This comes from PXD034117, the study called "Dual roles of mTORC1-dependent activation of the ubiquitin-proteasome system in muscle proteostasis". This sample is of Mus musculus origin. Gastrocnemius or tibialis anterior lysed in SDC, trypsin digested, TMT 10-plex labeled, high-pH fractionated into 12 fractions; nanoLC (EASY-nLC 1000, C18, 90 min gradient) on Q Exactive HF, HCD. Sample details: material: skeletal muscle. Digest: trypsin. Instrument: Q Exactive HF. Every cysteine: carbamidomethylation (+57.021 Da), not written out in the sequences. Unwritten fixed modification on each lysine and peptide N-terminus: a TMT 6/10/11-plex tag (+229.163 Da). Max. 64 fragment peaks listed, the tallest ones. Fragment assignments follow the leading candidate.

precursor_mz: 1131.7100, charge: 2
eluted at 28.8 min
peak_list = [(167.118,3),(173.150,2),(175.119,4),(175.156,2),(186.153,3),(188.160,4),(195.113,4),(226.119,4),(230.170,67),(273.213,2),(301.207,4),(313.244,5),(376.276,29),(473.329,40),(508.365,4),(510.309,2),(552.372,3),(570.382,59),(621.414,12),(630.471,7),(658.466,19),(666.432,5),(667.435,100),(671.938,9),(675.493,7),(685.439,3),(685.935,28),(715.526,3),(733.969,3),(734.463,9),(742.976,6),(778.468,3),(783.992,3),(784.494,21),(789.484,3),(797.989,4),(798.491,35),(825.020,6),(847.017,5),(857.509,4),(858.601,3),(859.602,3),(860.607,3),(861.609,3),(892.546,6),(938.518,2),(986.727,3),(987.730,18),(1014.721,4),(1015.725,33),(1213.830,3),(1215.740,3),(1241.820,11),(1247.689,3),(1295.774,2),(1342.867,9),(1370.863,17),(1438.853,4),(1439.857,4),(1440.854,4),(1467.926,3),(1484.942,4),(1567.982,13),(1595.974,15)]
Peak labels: 376.276 y1, 473.329 y2, 570.382 y3, 667.435 y4, 892.546 y6, 1247.689 y9, 301.207 b1, 658.466 b2, 1015.725 b3, 1241.820 b5, 1370.863 b6, 685.935 b6++, 1467.926 b7, 734.463 b7++, 1595.974 b8, 798.491 b8++, 847.017 b9++, 552.372 y3-H2O, 778.468 y5-NH3, 789.484 b8-H2O++, 273.213 a1, 630.471 a2, 987.730 a3, 1213.830 a5, 1342.867 a6, 1567.982 a8, 167.118 PP-CO internal, 195.113 PP internal, 226.119 PQ internal, 715.526 KK internal, 230.170 whole tag
Peptide matches:
1. AKKPEEPQPPPK (99%)
Molecular formula: C93[13C]16H180N20[15N]4O26
Calculated mass: 2261.3919 Da
Precursor mass error: +6.0 ppm
Explained intensity: 79%
Protein match: Titin (Ttn, A2ASS6)
Measured neutral mass: 2261.405 Da